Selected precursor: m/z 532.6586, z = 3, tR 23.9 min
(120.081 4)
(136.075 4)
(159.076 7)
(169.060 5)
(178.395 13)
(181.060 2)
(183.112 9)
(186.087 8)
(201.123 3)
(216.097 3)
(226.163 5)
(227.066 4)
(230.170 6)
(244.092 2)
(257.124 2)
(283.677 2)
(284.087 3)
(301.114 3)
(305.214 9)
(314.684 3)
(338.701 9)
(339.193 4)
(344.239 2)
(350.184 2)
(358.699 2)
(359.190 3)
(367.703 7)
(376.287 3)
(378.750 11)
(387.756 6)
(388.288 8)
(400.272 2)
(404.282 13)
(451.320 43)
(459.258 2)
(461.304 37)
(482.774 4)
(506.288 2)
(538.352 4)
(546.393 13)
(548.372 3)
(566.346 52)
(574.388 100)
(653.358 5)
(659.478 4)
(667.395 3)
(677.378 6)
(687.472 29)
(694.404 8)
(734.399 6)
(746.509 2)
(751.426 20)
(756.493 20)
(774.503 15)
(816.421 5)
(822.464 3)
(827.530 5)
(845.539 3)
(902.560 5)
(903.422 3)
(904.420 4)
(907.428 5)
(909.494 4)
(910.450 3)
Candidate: (tmtpro)-VGIISAGQDK(tmtpro) (0.99)
Molecular formula: C58[13C]14H124N14[15N]4O21
Calculated mass: 1594.9540 Da
Matched intensity: 79%
Cleavages seen: 9 of 9
Source protein: Ribosome biogenesis protein YTM1 (YTM1, Q12024)
Species: Saccharomyces cerevisiae
Order not fixed by the main ion series: none
Ions assigned: y1 451.320; y1++ 226.163; y2 566.346; y2++ 283.677; y3 694.404; y4 751.426; y5 822.464; y6 909.494; b1 404.282; b2 461.304; b3 574.388; b4 687.472; b5 774.503; b6 845.539; b7 902.560; y3-NH3 677.378; y3-H2O++ 338.701; y3-NH3++ 339.193; y4-NH3 734.399; y4-NH3++ 367.703; b5-H2O 756.493; b6-H2O 827.530; a1 376.287; a3 546.393; a4 659.478; a5 746.509; internal-SA 159.076; internal-IS-H2O 183.112; internal-GQ 186.087; internal-IS 201.123; internal-SAG 216.097; internal-QD 244.092; internal-AGQ 257.124; internal-GQD 301.114; tag ion 305.214

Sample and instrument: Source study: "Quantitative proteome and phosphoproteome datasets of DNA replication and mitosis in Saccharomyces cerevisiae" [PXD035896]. The sample was taken from Saccharomyces cerevisiae. Sample conditions: strain: W303; material: cells; genotype: wild type; medium: YEPD (yeast extract, peptone, glucose); method: TMT isobaric labelling. The protease used was trypsin. Fragmentation type: HCD.